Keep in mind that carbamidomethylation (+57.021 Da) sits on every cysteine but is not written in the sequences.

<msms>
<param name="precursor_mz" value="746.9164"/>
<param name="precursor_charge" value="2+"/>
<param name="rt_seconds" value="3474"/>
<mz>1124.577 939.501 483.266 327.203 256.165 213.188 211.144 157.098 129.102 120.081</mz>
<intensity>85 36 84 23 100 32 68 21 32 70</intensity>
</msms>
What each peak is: 483.27 -> y5, 939.50 -> y11, 1124.58 -> y14, 157.10 -> b2, 256.17 -> b3, 129.10 -> a2, 327.20 -> internal GVIG
Sequence: VGVIGGAGGSLAAPGGPR [fairly confident, 90%]
Modified residues: none
Chemical formula: C64H109N21O20
Calculated monoisotopic mass: 1491.8158 Da
Precursor mass error: +1.7 ppm
Backbone bonds with an ion: 5 of 17

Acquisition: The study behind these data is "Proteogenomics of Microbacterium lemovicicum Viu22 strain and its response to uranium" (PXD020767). Sampled organism(s): Microbacterium sp. LEw-1055. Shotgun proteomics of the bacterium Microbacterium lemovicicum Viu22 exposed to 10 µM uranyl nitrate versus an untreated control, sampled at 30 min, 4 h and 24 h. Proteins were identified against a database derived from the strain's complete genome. Recorded for this sample: strain: Viu22. enzyme=trypsin. Instrument used: Q Exactive HF.